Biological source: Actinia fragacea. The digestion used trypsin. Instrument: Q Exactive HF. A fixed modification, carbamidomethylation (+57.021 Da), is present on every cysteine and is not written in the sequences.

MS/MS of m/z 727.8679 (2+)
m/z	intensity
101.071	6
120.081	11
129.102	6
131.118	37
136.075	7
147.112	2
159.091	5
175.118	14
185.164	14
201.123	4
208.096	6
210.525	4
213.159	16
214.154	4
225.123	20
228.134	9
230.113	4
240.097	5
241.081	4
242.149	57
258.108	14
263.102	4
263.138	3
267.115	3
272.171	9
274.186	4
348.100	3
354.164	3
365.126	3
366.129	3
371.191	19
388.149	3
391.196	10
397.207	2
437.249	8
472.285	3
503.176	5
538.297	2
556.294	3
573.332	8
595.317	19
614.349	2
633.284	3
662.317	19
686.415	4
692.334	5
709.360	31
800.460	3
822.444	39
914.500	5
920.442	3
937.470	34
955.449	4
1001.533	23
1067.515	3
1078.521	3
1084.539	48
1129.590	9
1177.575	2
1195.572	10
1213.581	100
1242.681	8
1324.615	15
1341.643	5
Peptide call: IQEFDLNGTYVR
Probability: 0.99
PTMs: none | Precursor error: +0.8 ppm | Share of listed intensity explained: 71% | Backbone bonds with an ion: 11 of 11 | Order not shown by the fragments: none
Ion assignments: 101.071 imm Q, 120.081 imm F, 136.075 imm Y, 175.118 y1, 214.154 a2, 225.123 b2-NH3, 228.134 int LN, 230.113 int QE-CO, 240.097 int QE-H2O, 242.149 b2, 258.108 int QE, 263.102 int FD, 263.138 int YV, 274.186 y2, 354.164 b3-NH3, 371.191 b3, 437.249 y3, 538.297 y4, 595.317 y5, 633.284 b5, 662.317 y11-H2O²⁺, 692.334 y6-NH3, 709.360 y6, 822.444 y7, 920.442 y8-NH3, 937.470 y8, 1067.515 y9-NH3, 1084.539 y9, 1195.572 y10-H2O, 1213.581 y10, 1324.615 y11-NH3, 1341.643 y11